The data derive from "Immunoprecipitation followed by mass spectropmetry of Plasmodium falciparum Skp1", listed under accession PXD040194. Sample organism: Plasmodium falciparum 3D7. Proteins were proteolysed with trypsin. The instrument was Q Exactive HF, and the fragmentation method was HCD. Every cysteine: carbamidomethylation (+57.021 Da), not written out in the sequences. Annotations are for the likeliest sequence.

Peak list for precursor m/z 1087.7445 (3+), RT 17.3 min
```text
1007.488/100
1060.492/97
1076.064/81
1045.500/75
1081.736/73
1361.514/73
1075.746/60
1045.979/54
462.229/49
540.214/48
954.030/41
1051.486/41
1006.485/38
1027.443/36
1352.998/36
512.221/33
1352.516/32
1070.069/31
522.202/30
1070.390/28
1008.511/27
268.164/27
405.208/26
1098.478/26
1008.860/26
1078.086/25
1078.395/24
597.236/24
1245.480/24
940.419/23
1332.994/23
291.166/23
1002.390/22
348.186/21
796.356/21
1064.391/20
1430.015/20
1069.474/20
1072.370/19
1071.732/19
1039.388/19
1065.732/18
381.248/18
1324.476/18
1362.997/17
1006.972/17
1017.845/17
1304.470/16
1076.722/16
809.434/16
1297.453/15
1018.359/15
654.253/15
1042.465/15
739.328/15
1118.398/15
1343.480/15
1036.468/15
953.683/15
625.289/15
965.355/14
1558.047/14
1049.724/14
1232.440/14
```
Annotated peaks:
291.166	y3+
348.186	y4+
405.208	y5+
462.229	y6+
512.221	a7+
522.202	b7-H2O+
540.214	b7+
597.236	b8+
625.289	y7+
654.253	b9+
739.328	y9+
796.356	y10+
940.419	y12+
965.355	y23++
1002.390	b13+
1008.860	y24++
1017.845	b25++
1027.443	y13+
1049.724	y38+++
1064.391	y25-H2O++
1081.736	prec-H2O+++
1098.478	y14+
1232.440	y29++
1245.480	b16+
1304.470	y31++
1324.476	y32-NH3++
1332.994	y32++
1352.516	y33-H2O++
1352.998	y33-NH3++
1361.514	y33++
1430.015	y34++
1558.047	b39++
Candidate peptides:
1. GGSGGSHGGGSGFGGESGGSYGGGEEASGSGGGYGGGSGK + a calcium ion in place of two protons (+37.947 Da) (site open): weak, 40%
2. other: weak, 60%
Precursor neutral mass: 3260.212 Da